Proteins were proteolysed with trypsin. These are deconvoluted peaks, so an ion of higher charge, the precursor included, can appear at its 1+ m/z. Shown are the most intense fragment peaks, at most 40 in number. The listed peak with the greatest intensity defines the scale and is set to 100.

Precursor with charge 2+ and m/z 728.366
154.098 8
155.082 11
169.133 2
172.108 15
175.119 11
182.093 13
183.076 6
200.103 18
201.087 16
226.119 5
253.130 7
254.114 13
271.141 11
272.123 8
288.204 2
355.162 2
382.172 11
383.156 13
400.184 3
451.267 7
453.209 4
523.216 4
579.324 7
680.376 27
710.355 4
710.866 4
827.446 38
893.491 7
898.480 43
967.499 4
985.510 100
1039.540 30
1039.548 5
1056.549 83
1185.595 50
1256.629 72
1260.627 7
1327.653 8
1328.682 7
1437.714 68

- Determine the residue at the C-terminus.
  Arginine, written R.

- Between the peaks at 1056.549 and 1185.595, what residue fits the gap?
  Taking the difference yields 129.046, in agreement with glutamate (E), residue mass 129.043.

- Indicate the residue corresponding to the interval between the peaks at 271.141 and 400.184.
  For a gap of 129.043, the match is glutamate (E), with residue mass 129.043.

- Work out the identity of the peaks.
  175.119 y1, 288.204 y2, 451.267 y3, 579.324 y4, 680.376 y5, 827.446 y6, 898.480 y7, 985.510 y8, 1056.549 y9, 1185.595 y10, 1256.629 y11, 200.103 b2, 271.141 b3, 400.184 b4, 967.499 y8-H2O, 182.093 b2-H2O, 183.076 b2-NH3, 253.130 b3-H2O, 254.114 b3-NH3, 382.172 b4-H2O, 383.156 b4-NH3, 453.209 b5-H2O, 172.108 a2, 201.087 int AE, 272.123 int AAE

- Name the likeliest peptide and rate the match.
  1) QAAEASAFTQYLR: 0.99

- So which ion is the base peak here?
  m/z 985.510 is due to y8, that is, the last 8 residues (SAFTQYLR), charge 1+.

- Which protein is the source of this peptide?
  Metaxin-1 isoform X1 (LOC118274174, A0A9R0DC08, Spodoptera frugiperda), residues 87 to 99; number of other genes with the same peptide: 1.